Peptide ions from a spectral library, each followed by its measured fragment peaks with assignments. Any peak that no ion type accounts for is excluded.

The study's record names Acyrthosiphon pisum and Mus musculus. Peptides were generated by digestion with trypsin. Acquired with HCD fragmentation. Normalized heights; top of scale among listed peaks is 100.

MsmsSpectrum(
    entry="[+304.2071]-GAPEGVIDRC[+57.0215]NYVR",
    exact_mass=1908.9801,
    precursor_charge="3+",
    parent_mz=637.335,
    peaks=[(112.09,5,"Imm-R-NH3"),(136.08,100,"Imm-Y"),(158.09,8,"y1-NH3"),(175.12,58,"y1"),(284.12,6,"internal PEG"),(305.21,16,"whole tag"),(362.24,5,"b1"),(433.27,27,"b2"),(434.22,23,"y6^2"),(626.32,36,"y10^2"),(659.37,10,"b4"),(711.32,15,"y5"),(716.39,24,"b5"),(730.85,7,"y12-NH3^2"),(737.38,17,"b11^2"),(739.36,12,"y12^2"),(774.88,4,"y13^2"),(815.46,8,"b6"),(818.91,14,"b12^2"),(850.40,12,"y6-NH3"),(867.43,17,"y6"),(965.43,23,"y7-NH3"),(1043.57,5,"b8"),(1078.51,18,"y8-NH3"),(1234.60,11,"y10-NH3"),(1460.70,20,"y12-NH3")]
)
Posterior probability: 99%

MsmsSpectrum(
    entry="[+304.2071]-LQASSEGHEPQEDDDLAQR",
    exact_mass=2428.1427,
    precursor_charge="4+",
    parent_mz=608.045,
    peaks=[(110.07,49,"Imm-H"),(158.09,5,"y1-NH3"),(175.12,40,"y1"),(195.09,6,"internal GH"),(198.12,8,"internal PQ-CO"),(200.10,8,"internal QA"),(226.12,26,"internal PQ"),(267.11,5,"internal HE"),(286.15,11,"y2-NH3"),(303.18,19,"y2"),(313.19,6,"internal LAQ"),(324.13,8,"internal EGH"),(337.15,6,"internal EPQ-H2O"),(355.16,10,"internal EPQ"),(357.19,6,"y3-NH3"),(374.21,58,"y3"),(470.19,10,"internal PQED"),(487.30,63,"y4"),(536.24,6,"y9-H2O^2"),(557.80,6,"b8^2"),(585.22,6,"internal PQEDD"),(585.26,9,"y10-NH3^2"),(593.77,20,"y10^2"),(602.33,43,"y5"),(622.32,9,"b9^2"),(700.24,13,"internal PQEDDD"),(717.35,44,"y6"),(832.38,37,"y7"),(943.41,13,"y8-H2O"),(961.42,43,"y8"),(971.93,4,"b15^2"),(1071.47,5,"y9-H2O"),(1072.46,18,"y9-NH3"),(1089.48,14,"y9"),(1168.53,10,"y10-H2O"),(1169.52,10,"y10-H2O 13C"),(1186.53,100,"y10"),(1243.62,7,"b9"),(1297.56,7,"y11-H2O"),(1315.58,10,"y11")]
)
Posterior probability: 99%